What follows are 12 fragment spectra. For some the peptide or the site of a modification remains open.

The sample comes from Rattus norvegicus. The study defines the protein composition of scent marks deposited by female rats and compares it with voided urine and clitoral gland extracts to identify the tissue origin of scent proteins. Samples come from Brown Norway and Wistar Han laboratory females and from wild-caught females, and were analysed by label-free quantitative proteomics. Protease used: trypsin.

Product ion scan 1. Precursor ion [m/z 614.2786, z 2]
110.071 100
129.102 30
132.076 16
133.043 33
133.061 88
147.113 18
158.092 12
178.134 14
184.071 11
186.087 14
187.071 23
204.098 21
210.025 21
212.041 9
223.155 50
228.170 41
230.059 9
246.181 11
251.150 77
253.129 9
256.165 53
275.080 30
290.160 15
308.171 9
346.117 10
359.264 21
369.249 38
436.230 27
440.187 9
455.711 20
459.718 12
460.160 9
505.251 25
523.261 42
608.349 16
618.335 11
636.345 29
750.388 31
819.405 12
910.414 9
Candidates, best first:
#1 HLGQSLNC[+57.0215]NAN, 0.99
Chemical formula: C48H78N18O18S | Calculated mass: 1226.5462 Da | Peptide ends: one end was not made by the enzyme
Fragment ions: 110.071 imm. H, 133.043 imm. C(cam), 133.061 y1, 186.087 y2-H2O, 187.071 y2-NH3, 204.098 y2, 223.155 a2, 251.150 b2, 253.129 b5-H2O++, 275.080 NC[+57.0215] internal, 290.160 b3-H2O, 308.171 b3, 346.117 C[+57.0215]NA internal, 436.230 b4, 455.711 b8++, 460.160 y4-H2O, 505.251 b5-H2O, 523.261 b5, 608.349 a6, 618.335 b6-H2O, 636.345 b6, 750.388 b7, 910.414 b8

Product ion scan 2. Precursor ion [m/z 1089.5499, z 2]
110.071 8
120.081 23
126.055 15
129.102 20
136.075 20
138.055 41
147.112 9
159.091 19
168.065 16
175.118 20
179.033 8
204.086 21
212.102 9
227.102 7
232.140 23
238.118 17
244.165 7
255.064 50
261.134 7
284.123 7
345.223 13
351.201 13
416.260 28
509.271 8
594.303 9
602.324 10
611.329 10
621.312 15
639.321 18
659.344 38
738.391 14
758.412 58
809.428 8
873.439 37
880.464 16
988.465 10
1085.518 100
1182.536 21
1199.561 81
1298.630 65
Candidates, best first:
#1 AAVN[-17.0265]GLWGKVNPDDVGGEALGR, 0.55
#2 none of these, 0.45
Fragment ions: 159.091 imm. W, 175.118 y1, 212.102 NP internal, 232.140 y2, 345.223 y3, 416.260 y4, 509.271 b6, 602.324 y6, 659.344 y7, 758.412 y8, 873.439 y9, 880.464 b9, 988.465 y10, 1085.518 y11, 1182.536 y12-NH3, 1199.561 y12, 1298.630 y13

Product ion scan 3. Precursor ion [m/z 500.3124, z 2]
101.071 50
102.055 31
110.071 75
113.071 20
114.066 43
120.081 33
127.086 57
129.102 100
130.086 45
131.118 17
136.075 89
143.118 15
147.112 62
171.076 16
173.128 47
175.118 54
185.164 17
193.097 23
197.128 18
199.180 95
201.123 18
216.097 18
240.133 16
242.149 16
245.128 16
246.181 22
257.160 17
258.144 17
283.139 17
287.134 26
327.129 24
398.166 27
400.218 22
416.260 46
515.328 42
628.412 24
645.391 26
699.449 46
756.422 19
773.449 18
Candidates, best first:
#1 LLQSGAALVK, 0.85
#2 none of these, 0.15
Chemical formula: C45H82N12O13 | Calculated mass: 998.6124 Da | Protein match: Ig-like domain-containing protein (A0ABK0L975)
Fragment ions: 101.071 imm. Q, 129.102 y1-H2O, 130.086 y1-NH3, 147.112 y1, 199.180 a2, 216.097 SGA internal, 246.181 y2, 287.134 SGAA internal, 645.391 y7, 756.422 y8-NH3, 773.449 y8

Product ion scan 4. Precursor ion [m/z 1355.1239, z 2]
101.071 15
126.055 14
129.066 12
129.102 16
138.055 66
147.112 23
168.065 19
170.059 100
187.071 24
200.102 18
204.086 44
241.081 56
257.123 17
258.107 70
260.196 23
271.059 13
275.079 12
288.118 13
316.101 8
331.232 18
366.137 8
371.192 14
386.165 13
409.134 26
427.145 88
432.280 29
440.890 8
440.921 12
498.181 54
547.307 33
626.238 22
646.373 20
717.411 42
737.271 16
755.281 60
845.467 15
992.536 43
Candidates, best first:
#1 QEEGAQELNC[+57.0215]NDETVFQAVDTALK, 0.90
Chemical formula: C112H177N31O45S | Calculated mass: 2708.2236 Da | Peptide ends: one end was not made by the enzyme
Fragment ions: 101.071 a1, 129.066 GA internal, 129.102 y1-H2O, 147.112 y1, 187.071 EG internal, 200.102 AQ internal, 241.081 b2-NH3, 257.123 GAQ internal, 258.107 b2, 260.196 y2, 275.079 NC[+57.0215] internal, 288.118 DTA internal, 331.232 y3, 371.192 QEL internal, 386.165 EGAQ internal, 427.145 b4-NH3, 432.280 y4, 498.181 b5-NH3, 547.307 y5, 626.238 b6-NH3, 646.373 y6, 717.411 y7, 755.281 b7-NH3, 845.467 y8, 992.536 y9

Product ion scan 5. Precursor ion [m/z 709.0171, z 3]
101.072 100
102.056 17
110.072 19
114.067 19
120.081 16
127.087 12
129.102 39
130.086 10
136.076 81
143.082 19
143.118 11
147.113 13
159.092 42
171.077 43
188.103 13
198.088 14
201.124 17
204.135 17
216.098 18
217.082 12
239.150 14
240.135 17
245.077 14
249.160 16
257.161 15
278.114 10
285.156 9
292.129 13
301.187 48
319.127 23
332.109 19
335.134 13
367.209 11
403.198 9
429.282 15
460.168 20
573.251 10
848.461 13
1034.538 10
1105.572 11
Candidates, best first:
#1 [+57.0215]-ASEDIYNGLAWYQQKPGK, 0.75
#2 none of these, 0.25
Fragment ions: 101.072 a1, 102.056 imm. E, 129.102 y1-H2O, 130.086 y1-NH3, 136.076 imm. Y, 147.113 y1, 159.092 imm. W, 188.103 a2, 198.088 b2-H2O, 204.135 y2, 216.098 b2, 217.082 SE internal, 245.077 ED internal, 257.161 QK internal, 278.114 YN internal, 285.156 NGL internal, 292.129 YQ internal, 301.187 y3, 332.109 SED internal, 335.134 YNG internal, 429.282 y4, 460.168 b4, 573.251 b5, 848.461 y7, 1034.538 y8, 1105.572 y9

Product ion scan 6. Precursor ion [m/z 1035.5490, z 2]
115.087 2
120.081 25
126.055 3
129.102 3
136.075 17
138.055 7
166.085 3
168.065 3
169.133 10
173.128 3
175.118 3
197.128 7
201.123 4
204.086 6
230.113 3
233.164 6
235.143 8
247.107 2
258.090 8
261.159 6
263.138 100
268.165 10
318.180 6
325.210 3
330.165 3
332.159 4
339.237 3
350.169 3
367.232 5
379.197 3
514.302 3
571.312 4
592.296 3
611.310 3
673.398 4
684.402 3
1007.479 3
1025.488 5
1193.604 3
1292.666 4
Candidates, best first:
#1 YVSLEGFTQPVAVFLGVPF, 0.90
Chemical formula: C102H148N20O26 | Calculated mass: 2069.0874 Da | Peptide ends: one end was not made by the enzyme
Fragment ions: 120.081 imm. F, 136.075 imm. Y, 166.085 y1, 169.133 PV-CO internal, 173.128 SL-CO internal, 197.128 PV internal, 201.123 SL internal, 230.113 TQ internal, 233.164 FL-CO internal, 235.143 a2, 261.159 FL internal, 263.138 b2, 268.165 PVA internal, 318.180 AVF internal, 330.165 SLE internal, 332.159 b3-H2O, 350.169 b3, 367.232 PVAV internal, 514.302 PVAVF internal, 592.296 b5, 1007.479 b9-H2O, 1025.488 b9

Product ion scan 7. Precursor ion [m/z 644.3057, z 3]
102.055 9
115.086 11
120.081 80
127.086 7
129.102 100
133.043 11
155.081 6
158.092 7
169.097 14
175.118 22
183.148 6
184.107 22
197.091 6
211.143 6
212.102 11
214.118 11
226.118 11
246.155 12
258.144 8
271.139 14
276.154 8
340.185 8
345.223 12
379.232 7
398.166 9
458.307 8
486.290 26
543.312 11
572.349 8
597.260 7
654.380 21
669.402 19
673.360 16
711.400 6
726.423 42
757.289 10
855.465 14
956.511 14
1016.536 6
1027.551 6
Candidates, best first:
#1 AADKD[-18.0106]NC[+57.0215]FATEGPNLVAR, 0.40
#2 AAD[-18.0106]KDNC[+57.0215]FATEGPNLVAR, 0.40
#3 none of these, 0.20
Protein match: Albumin (Alb, P02770)
Fragment ions (first sequence): 102.055 imm. E, 115.086 a2, 120.081 imm. F, 127.086 GP-CO internal, 133.043 imm. C(cam), 155.081 GP internal, 158.092 y1-NH3, 175.118 y1, 184.107 PN-CO internal, 212.102 PN internal, 226.118 KD[-18.0106] internal, 246.155 y2, 345.223 y3, 398.166 EGPN internal, 458.307 y4, 572.349 y5, 597.260 b6, 669.402 y6, 726.423 y7, 757.289 b7, 855.465 y8, 956.511 y9, 1027.551 y10

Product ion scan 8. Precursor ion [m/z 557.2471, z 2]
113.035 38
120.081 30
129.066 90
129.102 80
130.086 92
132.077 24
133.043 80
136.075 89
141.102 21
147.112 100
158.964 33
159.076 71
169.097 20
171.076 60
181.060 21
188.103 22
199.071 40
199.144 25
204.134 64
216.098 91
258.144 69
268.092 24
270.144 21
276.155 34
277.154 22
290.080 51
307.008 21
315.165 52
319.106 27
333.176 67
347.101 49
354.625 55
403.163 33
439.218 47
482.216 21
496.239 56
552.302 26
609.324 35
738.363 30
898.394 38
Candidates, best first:
#1 TNC[+57.0215]E[+57.0215]LYEK, 0.35
#2 TNC[+57.0215]ELYE[+57.0215]K, 0.35
#3 none of these, 0.30
Fragment ions (first sequence): 129.102 y1-H2O, 130.086 y1-NH3, 133.043 imm. C(cam), 136.075 imm. Y, 147.112 y1, 188.103 a2, 199.071 b2-NH3, 216.098 b2, 258.144 y2-H2O, 276.155 y2, 439.218 y3, 552.302 y4, 738.363 y5, 898.394 y6

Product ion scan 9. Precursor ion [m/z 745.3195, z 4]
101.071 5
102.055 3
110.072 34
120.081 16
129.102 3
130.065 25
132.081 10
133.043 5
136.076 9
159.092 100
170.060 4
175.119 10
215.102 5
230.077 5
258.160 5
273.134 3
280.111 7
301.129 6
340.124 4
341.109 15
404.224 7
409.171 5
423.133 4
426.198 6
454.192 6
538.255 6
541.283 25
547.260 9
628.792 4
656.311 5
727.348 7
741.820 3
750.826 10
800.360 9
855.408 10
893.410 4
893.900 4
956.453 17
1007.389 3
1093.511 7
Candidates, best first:
#1 QNN[+0.9840]IC[+57.0215]FDNWWVDEYHTQADHSAAR, 0.55
#2 QN[+0.9840]NIC[+57.0215]FDNWWVDEYHTQADHSAAR, 0.40
Fragment ions (first sequence): 101.071 a1, 102.055 imm. E, 110.072 imm. H, 120.081 imm. F, 133.043 imm. C(cam), 136.076 imm. Y, 159.092 imm. W, 175.119 y1, 215.102 VD internal, 230.077 NN[+0.9840] internal, 273.134 NW-CO internal, 301.129 NW internal, 340.124 b3-H2O, 341.109 b3-NH3, 404.224 y4, 423.133 C[+57.0215]FD internal, 454.192 b4-NH3, 538.255 y10-H2O++, 541.283 y5, 547.260 y10++, 628.792 y11++, 656.311 y6, 727.348 y7, 741.820 y13-H2O++, 750.826 y13++, 800.360 y14++, 855.408 y8, 956.453 y9, 1007.389 b8, 1093.511 y10

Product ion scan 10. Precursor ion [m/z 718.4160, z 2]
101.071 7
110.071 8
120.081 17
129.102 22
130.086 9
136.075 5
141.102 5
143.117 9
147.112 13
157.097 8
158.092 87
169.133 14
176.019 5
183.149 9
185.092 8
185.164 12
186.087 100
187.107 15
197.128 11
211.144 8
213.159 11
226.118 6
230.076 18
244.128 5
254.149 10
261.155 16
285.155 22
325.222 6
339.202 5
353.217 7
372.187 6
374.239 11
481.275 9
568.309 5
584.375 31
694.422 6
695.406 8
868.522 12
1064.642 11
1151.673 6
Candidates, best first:
#1 [+57.0215]-GAVSPVGVQPILNK, 0.75
#2 none of these, 0.25
Fragment ions: 101.071 imm. Q, 129.102 y1-H2O, 130.086 y1-NH3, 147.112 y1, 157.097 VG internal, 158.092 a2, 169.133 PV-CO internal, 183.149 PI-CO internal, 185.092 SP internal, 186.087 b2, 187.107 VS internal, 197.128 PV internal, 211.144 PI internal, 226.118 QP internal, 244.128 y2-NH3, 254.149 PVG internal, 261.155 y2, 285.155 b3, 339.202 QPI internal, 353.217 PVGV internal, 372.187 b4, 374.239 y3, 481.275 PVGVQ internal, 568.309 b6, 584.375 y5, 695.406 y6-NH3, 868.522 y8, 1064.642 y10, 1151.673 y11

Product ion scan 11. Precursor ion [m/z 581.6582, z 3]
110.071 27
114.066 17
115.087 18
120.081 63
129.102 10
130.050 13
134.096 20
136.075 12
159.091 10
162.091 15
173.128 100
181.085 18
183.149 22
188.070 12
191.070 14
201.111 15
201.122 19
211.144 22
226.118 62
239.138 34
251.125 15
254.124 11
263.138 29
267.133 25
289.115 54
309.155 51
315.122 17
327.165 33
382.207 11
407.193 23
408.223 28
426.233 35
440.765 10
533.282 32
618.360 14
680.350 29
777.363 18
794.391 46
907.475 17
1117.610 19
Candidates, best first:
#1 SLPQTVPLLNFNRPF, 0.99
Chemical formula: C82H127N21O21 | Calculated mass: 1741.9515 Da | Protein match: Serine (or cysteine) proteinase inhibitor, clade A, member 3C (Serpina3c, A0A0G2JSK1) | Peptide ends: one end was not made by the enzyme
Fragment ions: 120.081 imm. F, 173.128 a2, 183.149 LP-CO internal, 201.122 b2, 211.144 LP internal, 226.118 PQ internal, 263.138 y2, 309.155 PQT-H2O internal, 327.165 PQT internal, 408.223 b4-H2O, 426.233 b4, 533.282 y4, 680.350 y5, 777.363 y6-NH3, 794.391 y6, 907.475 y7, 1117.610 y9

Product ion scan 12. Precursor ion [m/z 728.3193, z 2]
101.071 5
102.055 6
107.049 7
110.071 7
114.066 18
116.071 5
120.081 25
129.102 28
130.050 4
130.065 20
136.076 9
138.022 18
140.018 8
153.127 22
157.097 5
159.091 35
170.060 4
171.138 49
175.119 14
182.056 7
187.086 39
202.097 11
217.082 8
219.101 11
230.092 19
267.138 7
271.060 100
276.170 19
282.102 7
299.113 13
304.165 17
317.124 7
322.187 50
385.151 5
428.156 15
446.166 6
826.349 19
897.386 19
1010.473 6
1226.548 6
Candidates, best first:
#1 [+43.0058]-WSELAGC[+57.0215]TADFR, 0.90
Chemical formula: C62H90N18O21S | Calculated mass: 1454.6249 Da | Protein match: Lman2 protein (Lman2, B0BNG3)
Fragment ions: 102.055 imm. E, 120.081 imm. F, 159.091 imm. W, 175.119 y1, 202.097 a1, 230.092 b1, 299.113 b2-H2O, 317.124 b2, 322.187 y2, 428.156 b3-H2O, 446.166 b3, 826.349 y7, 897.386 y8, 1010.473 y9, 1226.548 y11